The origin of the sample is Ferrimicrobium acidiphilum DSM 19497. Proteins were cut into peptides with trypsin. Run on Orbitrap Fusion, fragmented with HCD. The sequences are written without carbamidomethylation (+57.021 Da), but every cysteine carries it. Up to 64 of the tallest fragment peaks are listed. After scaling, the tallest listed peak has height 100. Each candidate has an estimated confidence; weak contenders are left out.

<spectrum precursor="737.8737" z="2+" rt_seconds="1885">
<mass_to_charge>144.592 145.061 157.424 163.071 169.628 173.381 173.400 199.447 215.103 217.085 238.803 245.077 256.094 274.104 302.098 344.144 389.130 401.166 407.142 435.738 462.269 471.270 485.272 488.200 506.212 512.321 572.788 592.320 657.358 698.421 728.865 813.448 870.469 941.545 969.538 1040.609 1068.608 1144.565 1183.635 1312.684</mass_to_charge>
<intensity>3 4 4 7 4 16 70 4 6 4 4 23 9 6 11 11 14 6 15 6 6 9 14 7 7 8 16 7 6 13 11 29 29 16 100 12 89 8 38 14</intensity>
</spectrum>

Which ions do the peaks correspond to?
969.538 = b9; 1068.608 = b10; 1183.635 = b11; 813.448 = b7; 870.469 = b8; 245.077 = int. DE; 941.545 = a9; 407.142 = y4; 1312.684 = b12; 485.272 = b9^2; 389.130 = y4-18; 698.421 = b6; 1040.609 = a10; 302.098 = int. DEG; 728.865 = precursor-18^2; 344.144 = int. VDE; 512.321 = b4; 163.071 = y2; 506.212 = y5; 592.320 = b11^2; 488.200 = y5-18; 274.104 = y3-18; 215.103 = int. VD; 435.738 = b8^2; 401.166 = int. VDEG; 145.061 = y2-18

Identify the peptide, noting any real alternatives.
LRLESVDGVVDEGS - firm, 99%

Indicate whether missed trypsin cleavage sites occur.
The sequence shows 1: after R2.

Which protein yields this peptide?
Phenylalanine--tRNA ligase beta subunit (pheT, A0A0D8FSR6), residues 772 to 785.